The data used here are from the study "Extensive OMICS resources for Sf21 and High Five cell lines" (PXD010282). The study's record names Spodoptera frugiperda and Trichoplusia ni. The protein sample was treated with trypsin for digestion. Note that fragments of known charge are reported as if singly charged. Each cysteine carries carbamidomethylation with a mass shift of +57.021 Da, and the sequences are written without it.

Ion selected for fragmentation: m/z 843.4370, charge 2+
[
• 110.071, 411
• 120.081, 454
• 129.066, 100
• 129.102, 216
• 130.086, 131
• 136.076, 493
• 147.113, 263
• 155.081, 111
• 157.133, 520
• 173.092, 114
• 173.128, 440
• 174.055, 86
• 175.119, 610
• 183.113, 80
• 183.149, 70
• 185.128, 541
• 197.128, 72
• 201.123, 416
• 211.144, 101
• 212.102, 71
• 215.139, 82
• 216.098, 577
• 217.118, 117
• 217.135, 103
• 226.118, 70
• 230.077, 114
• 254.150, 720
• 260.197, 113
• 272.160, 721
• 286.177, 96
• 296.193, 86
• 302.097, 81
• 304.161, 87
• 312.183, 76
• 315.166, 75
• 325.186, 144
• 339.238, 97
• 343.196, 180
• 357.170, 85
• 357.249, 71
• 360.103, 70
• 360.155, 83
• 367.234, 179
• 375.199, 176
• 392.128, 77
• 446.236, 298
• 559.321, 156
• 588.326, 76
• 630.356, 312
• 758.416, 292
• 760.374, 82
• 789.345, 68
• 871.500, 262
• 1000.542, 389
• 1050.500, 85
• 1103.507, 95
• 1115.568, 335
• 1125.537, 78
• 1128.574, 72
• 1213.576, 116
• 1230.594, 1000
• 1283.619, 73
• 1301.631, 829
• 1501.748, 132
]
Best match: LSLAWDELQALAAER [65%] / LSALWDELQALAAER [25%]
The peaks leave doubt about the order of one residue pair.
Measured neutral mass: 1684.859 Da
Fragment matches for the leading candidate: internal SLA at 272.16, internal SLA-H2O at 254.15, y1 at 175.12, a2 at 173.13, b2 at 201.12, y9 at 1000.54, y10 at 1115.57, y6 at 630.36, y4 at 446.24, y7 at 758.42, y8 at 871.50, b4-H2O at 367.23, y3 at 375.20, y5 at 559.32, y2 at 304.16, b3-H2O at 296.19, b2-H2O at 183.11